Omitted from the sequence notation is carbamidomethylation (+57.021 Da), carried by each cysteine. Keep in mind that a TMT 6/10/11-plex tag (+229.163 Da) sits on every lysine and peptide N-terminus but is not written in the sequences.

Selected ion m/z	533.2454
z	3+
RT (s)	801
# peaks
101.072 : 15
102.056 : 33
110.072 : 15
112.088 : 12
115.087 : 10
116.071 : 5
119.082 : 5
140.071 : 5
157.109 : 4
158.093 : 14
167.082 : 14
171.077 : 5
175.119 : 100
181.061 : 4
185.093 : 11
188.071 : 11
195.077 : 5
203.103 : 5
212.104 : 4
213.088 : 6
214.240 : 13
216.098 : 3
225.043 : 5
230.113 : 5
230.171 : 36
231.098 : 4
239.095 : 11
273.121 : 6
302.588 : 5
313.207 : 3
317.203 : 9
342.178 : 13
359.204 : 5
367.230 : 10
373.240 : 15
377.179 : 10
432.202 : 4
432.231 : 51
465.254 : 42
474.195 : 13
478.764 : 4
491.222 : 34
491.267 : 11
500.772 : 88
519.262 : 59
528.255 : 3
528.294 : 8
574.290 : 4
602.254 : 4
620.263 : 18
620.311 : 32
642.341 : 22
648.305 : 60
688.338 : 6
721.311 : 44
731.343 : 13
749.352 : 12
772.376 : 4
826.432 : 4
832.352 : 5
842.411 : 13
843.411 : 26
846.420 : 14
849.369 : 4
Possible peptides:
- SDSETQTENSDR, secure, 99%
Formula: C58[13C]4H101N18[15N]O30; Monoisotopic mass: 1596.7066 Da; Precursor error: +4.8 ppm; Bonds covered: 10 of 11; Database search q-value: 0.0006; Protein match: Inositol polyphosphate 1-phosphatase (Inpp1, P49442); Species: Mus musculus; Measured neutral mass: 1596.714 Da
Peaks accounted for:
  101.07 Imm-Q
  102.06 Imm-E
  112.09 Imm-R-NH3
  157.11 y1-H2O
  158.09 y1-NH3
  175.12 y1
  203.10 internal ET-CO
  212.10 internal TQ-H2O
  213.09 internal ET-H2O
  230.11 internal TQ
  230.17 intact tag
  231.10 internal ET
  273.12 y2-NH3
  317.20 b1
  377.18 y3
  432.23 b2
  474.20 y4-NH3
  491.22 y4
  491.27 a3
  519.26 b3
  602.25 y5-H2O
  620.26 y5
  620.31 a4
  648.31 b4
  721.31 y6
  731.34 b5-H2O
  749.35 b5
  832.35 y7-NH3
  849.37 y7

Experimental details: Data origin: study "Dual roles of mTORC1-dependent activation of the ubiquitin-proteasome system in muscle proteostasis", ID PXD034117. The origin of the sample is Mus musculus. Recorded for this sample: material: skeletal muscle. The sample was digested using trypsin. Instrument | Q Exactive HF.